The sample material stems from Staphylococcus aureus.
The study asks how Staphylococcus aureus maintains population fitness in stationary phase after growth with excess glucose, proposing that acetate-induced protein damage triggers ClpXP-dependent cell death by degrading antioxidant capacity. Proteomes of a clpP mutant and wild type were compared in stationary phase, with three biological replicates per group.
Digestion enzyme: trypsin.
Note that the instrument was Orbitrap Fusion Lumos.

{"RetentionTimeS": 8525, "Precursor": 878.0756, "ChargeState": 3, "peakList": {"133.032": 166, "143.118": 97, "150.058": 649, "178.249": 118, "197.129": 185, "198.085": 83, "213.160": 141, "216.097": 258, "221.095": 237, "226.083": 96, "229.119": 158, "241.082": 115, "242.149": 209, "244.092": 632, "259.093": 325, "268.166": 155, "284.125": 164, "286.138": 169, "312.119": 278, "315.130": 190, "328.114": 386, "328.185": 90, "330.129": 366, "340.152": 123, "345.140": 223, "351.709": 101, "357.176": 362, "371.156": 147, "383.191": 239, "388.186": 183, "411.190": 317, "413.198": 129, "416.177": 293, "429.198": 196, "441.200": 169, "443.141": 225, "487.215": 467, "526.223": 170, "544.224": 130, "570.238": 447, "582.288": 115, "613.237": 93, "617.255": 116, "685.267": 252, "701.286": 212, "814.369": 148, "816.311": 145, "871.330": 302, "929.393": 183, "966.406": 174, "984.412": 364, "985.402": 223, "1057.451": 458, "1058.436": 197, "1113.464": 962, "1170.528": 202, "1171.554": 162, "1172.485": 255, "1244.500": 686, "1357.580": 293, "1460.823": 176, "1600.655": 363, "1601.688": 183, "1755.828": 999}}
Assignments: {"150.058": "y(1)+", "221.095": "y(2)+", "259.093": "b(2)+", "330.129": "b(3)+", "429.198": "b(4)+", "544.224": "b(5)+", "871.330": "b(8)+", "984.412": "b(9)+", "1113.464": "b(10)+", "1244.500": "b(11)+", "1357.580": "b(12)+", "1600.655": "b(14)+", "241.082": "b(2)-H2O+", "312.119": "b(3)-H2O+", "411.190": "b(4)-H2O+", "966.406": "b(9)-H2O+", "286.138": "int(AVD)", "315.130": "int(NEA)", "328.114": "int(DPD)", "328.185": "int(DLV)", "345.140": "int(TNE)", "357.176": "int(LQD)", "383.191": "int(AVDP)", "416.177": "int(ATNE)", "441.200": "int(PDDI)", "443.141": "int(DPDD)", "570.238": "int(PDDIE)"}
Best hit: EEAVDPDDIEMLQDLVLAATNEAM
Match confidence: almost certain, 99%
PTMs: none | Chemical formula: C110H178N26O44S2 | Monoisotopic mass: 2631.1932 Da | Mass error: +4.5 ppm | Backbone bonds with an ion: 12 of 23 | Protein: Nucleoid-associated protein SAV0479 (SAV0479, P67262) | Position in protein: 59-82 | Protein's organism: Staphylococcus aureus | Precursor neutral mass: 2631.205 Da | Termini: one end was not made by the enzyme | Stretches of unproven order: P6-D8, Q13-D14, L15-E22